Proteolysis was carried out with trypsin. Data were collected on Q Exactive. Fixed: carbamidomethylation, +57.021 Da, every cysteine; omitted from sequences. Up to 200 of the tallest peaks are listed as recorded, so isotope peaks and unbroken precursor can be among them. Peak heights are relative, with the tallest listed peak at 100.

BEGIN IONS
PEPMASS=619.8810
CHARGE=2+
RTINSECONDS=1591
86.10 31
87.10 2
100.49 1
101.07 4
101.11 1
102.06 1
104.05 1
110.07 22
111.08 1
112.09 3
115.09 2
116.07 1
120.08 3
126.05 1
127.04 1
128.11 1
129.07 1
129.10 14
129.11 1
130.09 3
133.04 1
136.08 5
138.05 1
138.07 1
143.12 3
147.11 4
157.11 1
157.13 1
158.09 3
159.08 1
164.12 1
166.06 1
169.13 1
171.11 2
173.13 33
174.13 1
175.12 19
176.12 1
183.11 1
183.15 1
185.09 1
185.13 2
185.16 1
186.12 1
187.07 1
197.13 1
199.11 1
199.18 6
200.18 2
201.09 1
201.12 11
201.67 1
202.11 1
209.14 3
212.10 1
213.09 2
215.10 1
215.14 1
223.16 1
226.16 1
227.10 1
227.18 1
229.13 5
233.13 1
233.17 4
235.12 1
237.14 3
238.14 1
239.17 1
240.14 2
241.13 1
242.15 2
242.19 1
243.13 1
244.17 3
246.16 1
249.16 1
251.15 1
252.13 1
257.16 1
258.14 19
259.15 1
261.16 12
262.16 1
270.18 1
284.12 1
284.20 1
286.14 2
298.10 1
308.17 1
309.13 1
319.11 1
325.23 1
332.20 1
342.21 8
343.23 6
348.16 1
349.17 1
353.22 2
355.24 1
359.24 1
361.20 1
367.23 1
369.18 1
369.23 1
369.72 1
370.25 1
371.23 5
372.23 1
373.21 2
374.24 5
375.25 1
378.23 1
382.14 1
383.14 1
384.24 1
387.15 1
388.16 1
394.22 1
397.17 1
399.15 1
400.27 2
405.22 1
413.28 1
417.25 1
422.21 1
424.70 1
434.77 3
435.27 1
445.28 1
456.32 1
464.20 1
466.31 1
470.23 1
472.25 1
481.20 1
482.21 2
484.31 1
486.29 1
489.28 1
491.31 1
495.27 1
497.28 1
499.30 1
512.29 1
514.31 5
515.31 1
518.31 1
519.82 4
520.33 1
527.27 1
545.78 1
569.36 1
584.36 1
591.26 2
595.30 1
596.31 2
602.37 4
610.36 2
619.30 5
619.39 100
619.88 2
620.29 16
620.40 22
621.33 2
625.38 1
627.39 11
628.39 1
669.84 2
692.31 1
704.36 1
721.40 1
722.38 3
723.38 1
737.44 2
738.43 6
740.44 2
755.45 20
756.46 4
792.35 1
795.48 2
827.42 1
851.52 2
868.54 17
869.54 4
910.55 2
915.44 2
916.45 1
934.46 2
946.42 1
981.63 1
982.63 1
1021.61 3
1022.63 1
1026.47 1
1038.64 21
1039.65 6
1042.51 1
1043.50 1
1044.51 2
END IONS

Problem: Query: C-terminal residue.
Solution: That is lysine (K).

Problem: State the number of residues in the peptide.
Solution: Length: 11 residues.

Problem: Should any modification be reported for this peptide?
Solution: No.

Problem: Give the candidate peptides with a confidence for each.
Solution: TVGLIQLNRPK
Posterior probability: 0.99
Next best: none found

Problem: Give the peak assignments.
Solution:
  173.13 a2
  86.10 L/I immonium
  1038.64 y9
  755.45 y6
  258.14 b3
  868.54 y7
  129.10 y1-H2O
  627.39 y5
  201.12 b2
  343.23 a4
  738.43 y6-NH3
  1039.65 y9 M+1
  199.18 int. LI-CO
  371.23 b4
  514.31 y4
  147.11 y1
  869.54 y7 M+1
  101.07 Q immonium
  756.46 y6 M+1
  519.82 y9(2+)
  130.09 y1-NH3
  112.09 R-NH3 immonium
  143.12 int. GL-CO
  244.17 y2
  1021.61 y9-NH3
  434.77 y7(2+)
  242.15 int. IQ
  353.22 b4-H2O
  171.11 int. GL
  87.10 L/I immonium M+1
  240.14 b3-H2O
  200.18 int. LI-CO M+1
  619.88 parent(2+)
  400.27 y3
  610.36 y5-NH3
  981.63 y8
  497.28 y4-NH3
  284.20 int. GLI
  227.18 int. LI
  270.18 int. VGL
  369.72 y6-NH3(2+)
  628.39 y5 M+1
  520.33 y9(2+) M+1
  384.24 int. LNR
  378.23 y6(2+)
  259.15 b3 M+1
  226.16 y2-H2O
  466.31 b5-H2O
  491.31 y8(2+)
  512.29 int. QLNR
  129.11 R immonium
  174.13 a2 M+1
  569.36 y10(2+)
  183.11 b2-H2O
  101.11 K immonium
  456.32 a5
  355.24 int. LIQ
  484.31 b5
  982.63 y8 M+1
  515.31 y4 M+1
  372.23 b4 M+1

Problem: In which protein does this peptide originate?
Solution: Probable enoyl-CoA hydratase, mitochondrial (M513_03598, A0A085MEA0), residues 34 to 44.